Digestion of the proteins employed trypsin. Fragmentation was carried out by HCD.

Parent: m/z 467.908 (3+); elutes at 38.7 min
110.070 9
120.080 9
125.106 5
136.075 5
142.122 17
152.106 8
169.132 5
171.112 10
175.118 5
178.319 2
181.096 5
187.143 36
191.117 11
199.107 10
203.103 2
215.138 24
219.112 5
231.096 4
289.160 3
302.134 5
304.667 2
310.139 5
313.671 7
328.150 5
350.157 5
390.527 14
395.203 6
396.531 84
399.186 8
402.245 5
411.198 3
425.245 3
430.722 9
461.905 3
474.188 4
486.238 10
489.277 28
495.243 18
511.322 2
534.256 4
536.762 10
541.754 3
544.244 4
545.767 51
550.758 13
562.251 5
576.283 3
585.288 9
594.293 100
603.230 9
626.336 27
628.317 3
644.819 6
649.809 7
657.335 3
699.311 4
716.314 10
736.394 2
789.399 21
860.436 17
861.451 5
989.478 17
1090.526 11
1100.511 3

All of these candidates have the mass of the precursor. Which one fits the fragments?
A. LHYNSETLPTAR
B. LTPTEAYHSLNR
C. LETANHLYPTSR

Answer: B, LTPTEAYHSLNR.

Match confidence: very strong
Peaks accounted for: H immonium = 110.07 | Y immonium = 136.08 | internal TP-CO = 171.11 | y1 = 175.12 | internal TP-H2O = 181.10 | a2 = 187.14 | internal TP = 199.11 | internal TE-CO = 203.10 | b2 = 215.14 | internal TE = 231.10 | y2 = 289.16 | internal TEA = 302.13 | y5-H2O(2+) = 304.67 | internal PTE-H2O = 310.14 | y5(2+) = 313.67 | internal PTE = 328.15 | y6(2+) = 395.20 | y10(3+) = 396.53 | internal PTEA = 399.19 | y3 = 402.25 | y7(2+) = 430.72 | p-H2O(3+) = 461.91 | y8-H2O(2+) = 486.24 | y4 = 489.28 | y8(2+) = 495.24 | y9-H2O(2+) = 536.76 | y9(2+) = 545.77 | internal PTEAY = 562.25 | y10-H2O(2+) = 585.29 | y10(2+) = 594.29 | y5 = 626.34 | y11(2+) = 644.82 | internal PTEAYH = 699.31 | y6 = 789.40 | y7 = 860.44 | y8 = 989.48 | y9 = 1090.53